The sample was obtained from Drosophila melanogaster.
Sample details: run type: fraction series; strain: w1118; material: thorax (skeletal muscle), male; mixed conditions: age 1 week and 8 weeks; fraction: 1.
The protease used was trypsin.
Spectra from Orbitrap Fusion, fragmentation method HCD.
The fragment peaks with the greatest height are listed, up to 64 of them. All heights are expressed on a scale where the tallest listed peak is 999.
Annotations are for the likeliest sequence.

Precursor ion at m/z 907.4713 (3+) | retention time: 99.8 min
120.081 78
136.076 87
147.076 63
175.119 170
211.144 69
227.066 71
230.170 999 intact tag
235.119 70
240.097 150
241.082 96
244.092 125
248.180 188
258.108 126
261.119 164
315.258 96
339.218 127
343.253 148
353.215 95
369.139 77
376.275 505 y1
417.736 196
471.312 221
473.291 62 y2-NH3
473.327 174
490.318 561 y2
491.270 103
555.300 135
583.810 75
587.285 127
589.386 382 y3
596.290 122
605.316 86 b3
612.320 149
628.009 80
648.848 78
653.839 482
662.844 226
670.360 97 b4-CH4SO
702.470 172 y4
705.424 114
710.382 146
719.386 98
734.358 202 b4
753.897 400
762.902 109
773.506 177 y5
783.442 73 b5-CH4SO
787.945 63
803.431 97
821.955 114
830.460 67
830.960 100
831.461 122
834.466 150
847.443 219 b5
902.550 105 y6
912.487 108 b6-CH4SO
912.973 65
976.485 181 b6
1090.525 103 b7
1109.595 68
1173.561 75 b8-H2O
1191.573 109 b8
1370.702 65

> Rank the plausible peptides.
- [TMT6plex]-EM[Oxidation]VELENTLEQEQEALVNK[TMT6plex] - 99%